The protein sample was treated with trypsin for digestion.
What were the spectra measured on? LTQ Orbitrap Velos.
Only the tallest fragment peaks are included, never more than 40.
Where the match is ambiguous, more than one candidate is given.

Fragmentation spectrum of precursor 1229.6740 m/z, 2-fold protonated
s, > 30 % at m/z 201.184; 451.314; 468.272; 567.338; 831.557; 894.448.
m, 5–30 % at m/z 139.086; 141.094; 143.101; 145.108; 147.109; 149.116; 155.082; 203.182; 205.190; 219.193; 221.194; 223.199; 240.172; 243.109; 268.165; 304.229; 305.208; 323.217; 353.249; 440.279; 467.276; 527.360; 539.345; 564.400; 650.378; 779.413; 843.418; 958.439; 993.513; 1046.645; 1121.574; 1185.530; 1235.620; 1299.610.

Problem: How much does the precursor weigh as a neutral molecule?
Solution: 2457.333 Da, obtained as 2 × (m/z − 1.00728).

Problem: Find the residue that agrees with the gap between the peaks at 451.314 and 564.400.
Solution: Subtraction gives 113.086, which matches the residue mass of leucine or isoleucine (L/I) (113.084).

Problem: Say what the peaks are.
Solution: 451.314 (y1); 564.400 (y2); 831.557 (y5); 1046.645 (y8); 468.272 (b1); 567.338 (b2); 843.418 (b4); 958.439 (b5); 1299.610 (b8); 650.378 (b3-CH4SO); 779.413 (b4-CH4SO); 894.448 (b5-CH4SO); 993.513 (b6-CH4SO); 1121.574 (b7-CH4SO); 1235.620 (b8-CH4SO); 440.279 (a1); 539.345 (a2); 155.082 (int. PG); 243.109 (int. QN); 268.165 (int. PGL); 305.208 (tag ion)

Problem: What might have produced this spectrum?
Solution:
- [iTRAQ8plex]-YVM[Oxidation]EDVQNIGGTPGLIK[iTRAQ8plex] (confident, 99%)